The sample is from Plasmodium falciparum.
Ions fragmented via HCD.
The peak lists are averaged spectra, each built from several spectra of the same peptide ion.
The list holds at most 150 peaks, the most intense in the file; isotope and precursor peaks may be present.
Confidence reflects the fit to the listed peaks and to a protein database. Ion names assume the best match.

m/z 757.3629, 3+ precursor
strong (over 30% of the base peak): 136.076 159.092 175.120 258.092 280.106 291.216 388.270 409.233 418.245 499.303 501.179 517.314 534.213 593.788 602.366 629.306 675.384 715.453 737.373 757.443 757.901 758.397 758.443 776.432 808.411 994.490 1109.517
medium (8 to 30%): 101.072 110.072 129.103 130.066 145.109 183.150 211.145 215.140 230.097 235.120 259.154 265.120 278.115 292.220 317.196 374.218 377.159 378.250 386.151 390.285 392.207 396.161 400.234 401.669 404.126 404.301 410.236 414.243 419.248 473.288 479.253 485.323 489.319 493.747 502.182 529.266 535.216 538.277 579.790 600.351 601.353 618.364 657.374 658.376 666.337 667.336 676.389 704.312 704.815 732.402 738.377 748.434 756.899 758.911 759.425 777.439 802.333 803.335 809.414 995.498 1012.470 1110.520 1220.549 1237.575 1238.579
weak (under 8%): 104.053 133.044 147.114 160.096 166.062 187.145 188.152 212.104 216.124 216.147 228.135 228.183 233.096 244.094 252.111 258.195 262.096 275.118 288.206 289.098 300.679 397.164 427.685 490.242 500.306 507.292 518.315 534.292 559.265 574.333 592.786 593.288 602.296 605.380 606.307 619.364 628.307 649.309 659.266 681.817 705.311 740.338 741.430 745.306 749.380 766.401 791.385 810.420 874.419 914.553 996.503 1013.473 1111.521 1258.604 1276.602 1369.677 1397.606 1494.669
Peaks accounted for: 175.12 y1 +R | 409.23 y3 +PH | 538.28 y4 +E | 666.34 y5 +Q | 737.37 y6 +A | 808.41 y7 +A | 994.49 y8 +W | 1109.52 y9 +D | 1237.58 y10 +Q | 1397.61 y11 +C[+57.0215] | 1494.67 y12 +P | 216.15 b1 +[+144.1021]-A | 317.20 b2 +T | 418.25 b3 +T | 517.31 b4 +V | 618.36 b5 +T | 675.38 b6 +G | 776.43 b7 +T | 1276.60 b11 | 392.21 y3-NH3 | 649.31 y5-NH3 | 791.39 y7-NH3 | 1220.55 y10-NH3 | 400.23 b3-H2O | 499.30 b4-H2O | 600.35 b5-H2O | 657.37 b6-H2O | 1258.60 b11-H2O | 188.15 a1 | 489.32 a4 | 748.43 a7 | 230.10 int PC[+57.0215]-CO | 235.12 int PH | 244.09 int QD | 258.09 int PC[+57.0215] | 289.10 int C[+57.0215]Q | 386.15 int PC[+57.0215]Q | 404.13 int C[+57.0215]QD | 501.18 int PC[+57.0215]QD | 101.07 imm. Q | 110.07 imm. H | 133.04 imm. C(cam) | 159.09 imm. W | 145.11 whole tag | 160.10 imm. W 13C | 410.24 y3 13C | 419.25 b3 13C | 500.31 b4-H2O 13C | 502.18 int PC[+57.0215]QD 13C | 518.32 b4 13C | 601.35 b5-H2O 13C | 619.36 b5 13C | 658.38 b6-H2O 13C | 667.34 y5 13C | 676.39 b6 13C | 738.38 y6 13C | 777.44 b7 13C | 809.41 y7 13C | 810.42 y7 13C2 | 995.50 y8 13C | 996.50 y8 13C2 | 1110.52 y9 13C | 1111.52 y9 13C2 | 1238.58 y10 13C
Peptide call: [+144.1021]-ATTVTGTPC[+57.0215]QDWAAQEPHR, 99%
Chemical formula: C93[13C]3H148N29[15N]O32S
Theoretical neutral mass: 2269.0668 Da
Backbone bonds with an ion: 17 of 18